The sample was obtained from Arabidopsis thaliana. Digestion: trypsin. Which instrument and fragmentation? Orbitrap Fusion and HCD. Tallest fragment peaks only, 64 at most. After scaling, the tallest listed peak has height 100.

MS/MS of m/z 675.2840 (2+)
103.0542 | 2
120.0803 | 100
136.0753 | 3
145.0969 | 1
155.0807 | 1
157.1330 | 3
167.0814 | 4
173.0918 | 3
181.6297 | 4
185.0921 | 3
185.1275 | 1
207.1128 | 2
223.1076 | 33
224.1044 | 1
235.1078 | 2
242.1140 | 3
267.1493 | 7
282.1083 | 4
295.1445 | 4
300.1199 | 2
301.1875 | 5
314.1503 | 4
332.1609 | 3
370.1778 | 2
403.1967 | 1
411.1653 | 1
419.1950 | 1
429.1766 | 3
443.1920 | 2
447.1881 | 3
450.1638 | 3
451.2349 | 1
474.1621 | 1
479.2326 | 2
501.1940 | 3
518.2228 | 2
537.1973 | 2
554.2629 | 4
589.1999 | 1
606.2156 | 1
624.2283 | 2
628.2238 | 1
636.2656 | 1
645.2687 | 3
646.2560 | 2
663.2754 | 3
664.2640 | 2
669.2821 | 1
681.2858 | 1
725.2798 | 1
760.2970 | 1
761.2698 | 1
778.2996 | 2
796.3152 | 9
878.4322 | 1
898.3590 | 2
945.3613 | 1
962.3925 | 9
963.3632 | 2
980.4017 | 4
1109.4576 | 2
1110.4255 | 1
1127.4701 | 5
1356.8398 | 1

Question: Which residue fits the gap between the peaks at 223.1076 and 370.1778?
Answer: The difference is 147.0702, which corresponds to phenylalanine (F), residue mass 147.0684.

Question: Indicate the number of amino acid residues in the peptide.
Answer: A total of 13 residues.

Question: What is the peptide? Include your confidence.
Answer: ATSSNGYDPSFFG, 0.99

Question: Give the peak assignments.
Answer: immonium F = 120.0803; immonium Y = 136.0753; a2 = 145.0969; b2-H2O = 155.0807; PS-H2O internal = 167.0814; b2 = 173.0918; PS internal = 185.0921; SF-CO internal = 207.1128; y2 = 223.1076; SF internal = 235.1078; b3-H2O = 242.1140; FF-CO internal = 267.1493; DPS-H2O internal = 282.1083; FF internal = 295.1445; DPS internal = 300.1199; PSF-H2O internal = 314.1503; PSF internal = 332.1609; y3 = 370.1778; b5-H2O = 443.1920; DPSF internal = 447.1881; NGYD internal = 450.1638; PSFF internal = 479.2326; b6-NH3 = 501.1940; b6 = 518.2228; y5 = 554.2629; b7-H2O = 663.2754; b7-NH3 = 664.2640; b7 = 681.2858; b8-H2O = 778.2996; b8 = 796.3152; b10-H2O = 962.3925; b10-NH3 = 963.3632; b10 = 980.4017; b11-H2O = 1109.4576; b11 = 1127.4701

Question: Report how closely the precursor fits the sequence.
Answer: The expected m/z is 675.2859, making the error -2.7 ppm.

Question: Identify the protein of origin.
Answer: Photosystem I reaction center subunit V, chloroplastic (PSAG, Q9S7N7), residues 148 to 160; number of other genes with the same peptide: 2.

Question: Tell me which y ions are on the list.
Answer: y2, y3 and y5.

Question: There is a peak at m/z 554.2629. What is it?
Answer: You are looking at y5 at m/z 554.2629, which corresponds to the last 5 residues (PSFFG), charge 1+.